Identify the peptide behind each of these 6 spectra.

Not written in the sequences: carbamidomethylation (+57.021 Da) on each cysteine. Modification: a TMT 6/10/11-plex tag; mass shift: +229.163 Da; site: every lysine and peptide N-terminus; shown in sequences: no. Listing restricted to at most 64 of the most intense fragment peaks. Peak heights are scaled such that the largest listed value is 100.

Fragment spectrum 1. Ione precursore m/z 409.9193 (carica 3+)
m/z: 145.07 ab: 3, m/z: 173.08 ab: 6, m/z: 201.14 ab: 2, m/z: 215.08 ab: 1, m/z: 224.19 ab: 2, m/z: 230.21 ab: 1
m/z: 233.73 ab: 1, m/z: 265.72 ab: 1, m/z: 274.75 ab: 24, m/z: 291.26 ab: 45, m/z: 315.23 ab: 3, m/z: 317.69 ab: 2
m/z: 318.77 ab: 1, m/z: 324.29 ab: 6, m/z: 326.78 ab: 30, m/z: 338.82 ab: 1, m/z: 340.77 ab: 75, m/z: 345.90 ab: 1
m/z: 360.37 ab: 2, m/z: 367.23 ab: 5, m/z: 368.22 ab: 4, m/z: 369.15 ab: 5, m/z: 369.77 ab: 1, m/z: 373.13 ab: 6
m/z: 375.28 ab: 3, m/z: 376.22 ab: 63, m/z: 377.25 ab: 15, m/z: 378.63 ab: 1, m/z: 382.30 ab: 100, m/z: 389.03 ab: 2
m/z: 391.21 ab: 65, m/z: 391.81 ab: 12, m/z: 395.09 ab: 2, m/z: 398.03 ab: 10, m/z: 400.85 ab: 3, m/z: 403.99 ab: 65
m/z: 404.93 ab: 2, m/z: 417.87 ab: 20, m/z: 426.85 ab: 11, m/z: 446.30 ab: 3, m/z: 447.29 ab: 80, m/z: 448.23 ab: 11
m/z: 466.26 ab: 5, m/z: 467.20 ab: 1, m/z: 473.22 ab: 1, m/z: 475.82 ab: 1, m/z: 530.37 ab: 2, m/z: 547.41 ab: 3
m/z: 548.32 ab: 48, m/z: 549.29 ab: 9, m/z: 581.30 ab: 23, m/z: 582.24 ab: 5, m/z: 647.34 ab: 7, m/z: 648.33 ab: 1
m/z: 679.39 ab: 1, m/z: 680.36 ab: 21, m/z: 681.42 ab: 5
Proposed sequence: HVDVTAK
Certainty: 99%
Mods: only the fixed ones
Precursor mass error: -2.3 ppm
Cleavages seen: 6 of 6
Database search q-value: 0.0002
Protein match: Cytochrome P450 2C11 (Cyp2c11, P08683)
Stretches of unproven order: none
Assignments: y2 447.29, b4^2+ 340.77, b5^2+ 391.21, precursor-H2O^3+ 403.99, y1 376.22, y3 548.32, b3^2+ 291.26, y3^2+ 274.75, b3 581.30, b4 680.36, b6-H2O^2+ 417.87, y1 isotope 377.25, b6^2+ 426.85, y3 isotope 549.29, y4 647.34, y4^2+ 324.29, b4 isotope 681.42, b1 367.23, b2 466.26, b3 isotope 582.24, y2^2+ 224.19, y4 isotope 648.33, b2 isotope 467.20

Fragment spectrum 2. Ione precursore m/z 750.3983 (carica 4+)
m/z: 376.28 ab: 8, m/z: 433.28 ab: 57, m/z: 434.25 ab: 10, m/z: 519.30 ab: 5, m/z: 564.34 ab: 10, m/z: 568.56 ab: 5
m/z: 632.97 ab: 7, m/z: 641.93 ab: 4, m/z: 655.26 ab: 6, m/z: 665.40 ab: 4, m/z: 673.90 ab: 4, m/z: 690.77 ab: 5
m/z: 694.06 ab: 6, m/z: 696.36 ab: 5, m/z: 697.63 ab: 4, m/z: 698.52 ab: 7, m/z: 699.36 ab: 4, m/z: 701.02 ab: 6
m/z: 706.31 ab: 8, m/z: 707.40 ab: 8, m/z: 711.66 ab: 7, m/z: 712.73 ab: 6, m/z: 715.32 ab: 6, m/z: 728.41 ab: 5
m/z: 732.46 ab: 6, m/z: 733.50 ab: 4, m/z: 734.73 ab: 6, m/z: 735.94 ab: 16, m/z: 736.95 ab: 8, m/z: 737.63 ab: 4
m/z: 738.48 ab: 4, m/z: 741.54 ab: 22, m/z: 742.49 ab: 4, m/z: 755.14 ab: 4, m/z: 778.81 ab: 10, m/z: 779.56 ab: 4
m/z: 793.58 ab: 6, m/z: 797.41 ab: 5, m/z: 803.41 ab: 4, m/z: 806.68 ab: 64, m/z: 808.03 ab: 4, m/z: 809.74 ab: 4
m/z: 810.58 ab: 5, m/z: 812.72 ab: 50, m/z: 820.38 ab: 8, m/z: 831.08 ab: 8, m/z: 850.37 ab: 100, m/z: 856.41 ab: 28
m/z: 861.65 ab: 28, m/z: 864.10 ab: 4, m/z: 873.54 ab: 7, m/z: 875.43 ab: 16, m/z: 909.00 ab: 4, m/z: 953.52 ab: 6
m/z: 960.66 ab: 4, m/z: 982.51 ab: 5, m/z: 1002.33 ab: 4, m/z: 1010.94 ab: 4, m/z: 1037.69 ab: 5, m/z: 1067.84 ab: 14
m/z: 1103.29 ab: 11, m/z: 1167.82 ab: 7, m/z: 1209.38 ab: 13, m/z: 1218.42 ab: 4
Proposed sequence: NWDPFYTEILGRPTTLAETMGK
Certainty: 90%
Mods: only the fixed ones
Precursor mass error: -1.2 ppm
Cleavages seen: 7 of 21
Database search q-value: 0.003
Stretches of unproven order: N1-R12, P13-L16
Assignments: y2 433.28, b12^2+ 861.65, b16^2+ 1067.84, b19-H2O^2+ 1209.38, b17^2+ 1103.29, y3 564.34, y2 isotope 434.25, y1 376.28, b18^2+ 1167.82, y4 665.40

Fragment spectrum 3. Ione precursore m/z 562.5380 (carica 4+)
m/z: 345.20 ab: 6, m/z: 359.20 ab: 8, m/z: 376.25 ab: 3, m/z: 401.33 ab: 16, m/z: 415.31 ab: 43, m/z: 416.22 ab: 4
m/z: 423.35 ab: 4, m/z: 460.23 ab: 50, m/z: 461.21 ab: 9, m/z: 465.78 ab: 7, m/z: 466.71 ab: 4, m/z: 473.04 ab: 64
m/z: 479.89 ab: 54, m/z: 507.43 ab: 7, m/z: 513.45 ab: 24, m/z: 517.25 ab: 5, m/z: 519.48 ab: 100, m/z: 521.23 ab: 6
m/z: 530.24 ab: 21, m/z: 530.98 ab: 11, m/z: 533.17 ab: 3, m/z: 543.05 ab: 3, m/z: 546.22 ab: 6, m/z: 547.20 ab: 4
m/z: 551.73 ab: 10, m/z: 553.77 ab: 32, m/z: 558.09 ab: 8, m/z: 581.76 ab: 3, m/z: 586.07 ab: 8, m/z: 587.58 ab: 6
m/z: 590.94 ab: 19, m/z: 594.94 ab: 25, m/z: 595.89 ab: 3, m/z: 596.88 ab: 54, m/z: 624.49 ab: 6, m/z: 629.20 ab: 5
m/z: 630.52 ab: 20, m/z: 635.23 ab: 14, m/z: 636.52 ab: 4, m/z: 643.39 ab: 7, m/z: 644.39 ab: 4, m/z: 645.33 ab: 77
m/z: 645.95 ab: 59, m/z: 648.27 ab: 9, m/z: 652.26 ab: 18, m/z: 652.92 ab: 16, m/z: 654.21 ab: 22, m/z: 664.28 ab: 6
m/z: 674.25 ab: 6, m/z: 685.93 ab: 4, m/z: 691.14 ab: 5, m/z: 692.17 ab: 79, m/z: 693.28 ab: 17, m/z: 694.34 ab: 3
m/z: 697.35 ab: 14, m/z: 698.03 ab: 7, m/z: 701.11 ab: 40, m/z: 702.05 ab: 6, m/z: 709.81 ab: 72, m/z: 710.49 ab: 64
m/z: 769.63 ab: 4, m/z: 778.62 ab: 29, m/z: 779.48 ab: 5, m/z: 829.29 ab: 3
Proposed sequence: DDTMHETEDVKEAIR
Certainty: 99%
Mods: only the fixed ones
Precursor mass error: -1.1 ppm
Cleavages seen: 8 of 14
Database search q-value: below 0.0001
Stretches of unproven order: T3-M4, T7-D9, V10-E12, I14-R15
Assignments: y11^3+ 519.48, b4 692.17, y9^2+ 645.33, y10^2+ 709.81, y6^2+ 473.04, y13^3+ 596.88, b6^2+ 479.89, b2 460.23, b5^2+ 415.31, y11^2+ 778.62, b8^2+ or y8^2+ 594.94, b13^3+ 654.21, b7^2+ or y7^2+ 530.24, b12^3+ 630.52, b9^2+ 652.26, b4 isotope 693.28, y14^3+ 635.23, b2 isotope 461.21, y3 359.20, precursor-H2O^4+ 558.09, b1 345.20, b5 829.29

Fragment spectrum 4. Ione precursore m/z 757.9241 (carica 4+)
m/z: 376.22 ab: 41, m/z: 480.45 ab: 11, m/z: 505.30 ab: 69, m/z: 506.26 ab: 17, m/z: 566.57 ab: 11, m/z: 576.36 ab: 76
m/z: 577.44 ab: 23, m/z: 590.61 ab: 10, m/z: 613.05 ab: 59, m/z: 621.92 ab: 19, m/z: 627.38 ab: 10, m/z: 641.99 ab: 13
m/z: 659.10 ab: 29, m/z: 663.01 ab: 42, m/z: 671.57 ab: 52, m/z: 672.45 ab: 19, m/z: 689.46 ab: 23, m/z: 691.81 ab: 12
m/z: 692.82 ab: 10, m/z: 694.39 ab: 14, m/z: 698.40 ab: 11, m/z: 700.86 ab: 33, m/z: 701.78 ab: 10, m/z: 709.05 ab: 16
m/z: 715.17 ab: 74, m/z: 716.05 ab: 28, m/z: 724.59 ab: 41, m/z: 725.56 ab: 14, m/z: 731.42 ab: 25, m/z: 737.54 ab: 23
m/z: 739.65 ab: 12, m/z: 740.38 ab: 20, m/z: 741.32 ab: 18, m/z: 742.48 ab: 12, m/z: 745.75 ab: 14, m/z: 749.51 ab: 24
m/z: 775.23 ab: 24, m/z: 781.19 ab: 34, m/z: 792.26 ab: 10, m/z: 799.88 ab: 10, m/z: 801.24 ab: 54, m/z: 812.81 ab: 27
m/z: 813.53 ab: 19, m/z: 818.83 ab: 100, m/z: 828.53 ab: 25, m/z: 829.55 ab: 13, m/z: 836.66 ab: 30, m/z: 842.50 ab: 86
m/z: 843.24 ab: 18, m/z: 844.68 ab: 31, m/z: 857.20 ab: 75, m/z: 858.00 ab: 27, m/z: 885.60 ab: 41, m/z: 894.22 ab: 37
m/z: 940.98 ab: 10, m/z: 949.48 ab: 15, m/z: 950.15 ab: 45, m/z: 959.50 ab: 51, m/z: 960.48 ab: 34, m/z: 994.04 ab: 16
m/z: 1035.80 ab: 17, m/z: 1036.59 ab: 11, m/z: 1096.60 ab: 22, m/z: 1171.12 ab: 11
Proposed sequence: VIDASIMPSVVSGNLNAPTIMIAEK
Certainty: 99%
Mods: only the fixed ones
Precursor mass error: -2.7 ppm
Cleavages seen: 11 of 24
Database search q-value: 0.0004
Stretches of unproven order: V1-I6, P8-V10, G13-L15, N16-A17, P18-M21
Assignments: y3 576.36, b15^2+ 857.20, b12^2+ 715.17, y2 505.30, y13^2+ 801.24, b7 959.50, y1 376.22, y15^2+ 894.22, b7 isotope 960.48, y14^2+ 844.68, b6 828.53, y3 isotope 577.44, y4 689.46, y2 isotope 506.26, y18^2+ 1035.80, b17^2+ 949.48, b6 isotope 829.55, b21^2+ 1171.12

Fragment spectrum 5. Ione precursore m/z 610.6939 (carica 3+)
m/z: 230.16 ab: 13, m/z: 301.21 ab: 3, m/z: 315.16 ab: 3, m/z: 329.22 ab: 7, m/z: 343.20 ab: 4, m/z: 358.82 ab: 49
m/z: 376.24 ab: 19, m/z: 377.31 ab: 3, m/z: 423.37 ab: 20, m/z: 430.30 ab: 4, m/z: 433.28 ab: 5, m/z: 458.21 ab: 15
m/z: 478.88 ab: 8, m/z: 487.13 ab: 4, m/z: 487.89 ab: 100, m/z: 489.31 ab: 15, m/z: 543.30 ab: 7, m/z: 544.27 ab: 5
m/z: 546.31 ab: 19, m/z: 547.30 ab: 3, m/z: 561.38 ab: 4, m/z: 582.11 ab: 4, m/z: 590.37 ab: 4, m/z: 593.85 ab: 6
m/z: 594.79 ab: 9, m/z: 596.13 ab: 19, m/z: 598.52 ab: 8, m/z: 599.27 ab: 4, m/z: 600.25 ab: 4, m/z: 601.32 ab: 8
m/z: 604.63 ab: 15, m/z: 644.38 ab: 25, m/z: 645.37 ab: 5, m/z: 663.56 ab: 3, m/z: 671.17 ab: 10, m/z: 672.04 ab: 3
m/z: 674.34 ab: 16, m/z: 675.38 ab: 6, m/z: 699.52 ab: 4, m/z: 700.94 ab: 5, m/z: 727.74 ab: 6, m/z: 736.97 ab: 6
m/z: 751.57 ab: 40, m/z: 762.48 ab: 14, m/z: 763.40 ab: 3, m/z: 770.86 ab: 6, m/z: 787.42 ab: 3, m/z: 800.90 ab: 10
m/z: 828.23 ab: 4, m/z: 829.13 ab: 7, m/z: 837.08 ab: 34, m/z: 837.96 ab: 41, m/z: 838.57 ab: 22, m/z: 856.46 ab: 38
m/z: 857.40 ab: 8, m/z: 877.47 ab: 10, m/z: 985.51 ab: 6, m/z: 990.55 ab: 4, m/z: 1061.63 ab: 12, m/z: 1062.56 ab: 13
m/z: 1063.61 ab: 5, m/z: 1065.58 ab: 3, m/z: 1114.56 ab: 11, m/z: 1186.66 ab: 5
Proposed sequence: VTLTPDEEARLK
Certainty: 99%
Mods: only the fixed ones
Precursor mass error: -3.6 ppm
Cleavages seen: 9 of 11
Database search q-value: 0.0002
Stretches of unproven order: P5-D6, A9-R10
Assignments: y6^2+ 487.89, y4^2+ 358.82, y11^2+ 751.57, b6 856.46, b4 or y9^2+ 644.38, y5^2+ 423.37, y1 376.24, y2 489.31, precursor-H2O^3+ 604.63, b8 1114.56, b10^2+ 671.17, b6 isotope 857.40, b3 543.30, b1 329.22, b7 985.51, y10^2+ 700.94, y8 1186.66, y4-NH3 699.52, b2 430.30, y1 isotope 377.31, a1 301.21

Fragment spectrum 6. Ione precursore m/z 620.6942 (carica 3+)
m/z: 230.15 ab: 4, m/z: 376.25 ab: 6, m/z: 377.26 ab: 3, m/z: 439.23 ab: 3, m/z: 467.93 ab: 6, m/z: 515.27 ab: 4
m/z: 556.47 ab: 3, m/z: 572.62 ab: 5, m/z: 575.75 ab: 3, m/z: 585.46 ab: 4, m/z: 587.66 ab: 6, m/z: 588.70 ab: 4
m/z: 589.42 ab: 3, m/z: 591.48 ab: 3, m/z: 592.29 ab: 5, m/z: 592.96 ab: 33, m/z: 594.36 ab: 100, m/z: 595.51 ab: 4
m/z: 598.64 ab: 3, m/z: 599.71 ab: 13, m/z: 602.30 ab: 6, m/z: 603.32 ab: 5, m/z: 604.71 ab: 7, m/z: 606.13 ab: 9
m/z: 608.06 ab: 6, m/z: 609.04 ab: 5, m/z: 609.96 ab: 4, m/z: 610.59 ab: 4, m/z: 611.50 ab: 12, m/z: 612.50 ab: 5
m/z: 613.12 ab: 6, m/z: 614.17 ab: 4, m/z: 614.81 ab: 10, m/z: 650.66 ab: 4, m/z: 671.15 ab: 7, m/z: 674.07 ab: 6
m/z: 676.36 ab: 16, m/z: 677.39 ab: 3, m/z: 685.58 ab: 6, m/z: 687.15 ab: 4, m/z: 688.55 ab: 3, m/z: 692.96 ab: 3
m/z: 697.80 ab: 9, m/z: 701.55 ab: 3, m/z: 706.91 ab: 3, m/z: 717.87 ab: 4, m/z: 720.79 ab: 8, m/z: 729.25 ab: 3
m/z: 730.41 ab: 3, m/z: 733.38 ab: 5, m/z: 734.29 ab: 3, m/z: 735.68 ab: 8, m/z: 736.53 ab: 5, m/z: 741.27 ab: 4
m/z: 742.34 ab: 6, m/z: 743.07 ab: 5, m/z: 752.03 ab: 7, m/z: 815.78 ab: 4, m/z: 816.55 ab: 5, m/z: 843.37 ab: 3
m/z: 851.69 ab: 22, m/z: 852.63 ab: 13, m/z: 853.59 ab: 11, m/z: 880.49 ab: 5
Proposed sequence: FALDGFFSTIRK
Certainty: 98%
Mods: only the fixed ones
Precursor mass error: -5.5 ppm
Cleavages seen: 3 of 11
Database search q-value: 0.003
Stretches of unproven order: F1-D4, G5-F6, F7-R11
Assignments: y8^2+ 592.96, b4 676.36, b9-H2O^2+ or b9-NH3^2+ 599.71, precursor-H2O^3+ 614.81, y1 376.25, b6 880.49, b4 isotope 677.39

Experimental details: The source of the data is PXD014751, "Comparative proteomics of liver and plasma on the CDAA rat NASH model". Taxon: Rattus norvegicus. Liver homogenised, or plasma depleted of six abundant proteins; SDS denaturation, TCEP/iodoacetamide, acetone precipitation, trypsin/LysC digest, TMT labelling, high-pH reversed-phase fractionation into 8 fractions; nanoLC C18 75 cm, Orbitrap Fusion Lumos SPS-MS3. Experimental condition: strain: Han Wistar (RjHan:WI); time: 12 weeks on diet; diet: CDAA and CSAA animals mixed in one TMT plex. Cleaved with trypsin. Acquisition: CID on Orbitrap Fusion Lumos. MS2 resolution: low (0.5 m/z tolerance).